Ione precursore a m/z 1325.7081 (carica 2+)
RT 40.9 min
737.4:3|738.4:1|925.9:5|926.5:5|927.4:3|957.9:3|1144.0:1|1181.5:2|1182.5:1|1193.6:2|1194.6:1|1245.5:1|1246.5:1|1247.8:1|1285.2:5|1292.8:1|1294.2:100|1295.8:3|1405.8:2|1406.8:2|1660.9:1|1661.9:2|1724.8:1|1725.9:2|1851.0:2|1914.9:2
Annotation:
y8	926.5
b5	737.4
b7	1193.6
b9	1405.8
b12	1724.8
y8 isotope	927.4
b7 isotope	1194.6
b9 isotope	1406.8
Rank 1: [+229.1629]-AGYTDK[+229.1629]VVIGM[+15.9949]DVAASEFFR
Probability: 0.90
Competing matches: -
Modified residues: a TMT 6/10/11-plex tag on the N-terminus, a TMT 6/10/11-plex tag on K6 and oxidation on M11
Elemental formula: C114[13C]8H190N26[15N]2O35S
Intensity explained: 12%
Cleavages seen: 4 of 19
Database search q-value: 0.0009
Species: Homo sapiens
Observed mass: 2649.402 Da
Stretches of unproven order: A1-D5, K6-V7, V8-I9, G10-D12, V13-R20

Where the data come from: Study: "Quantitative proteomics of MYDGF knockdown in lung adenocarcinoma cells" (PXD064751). The sample comes from Homo sapiens. The proteins underwent trypsin digestion. Mass spectrometer: Orbitrap Fusion Lumos. Fragmentation method: CID. Low-resolution MS/MS; allow 0.5 m/z on fragment masses.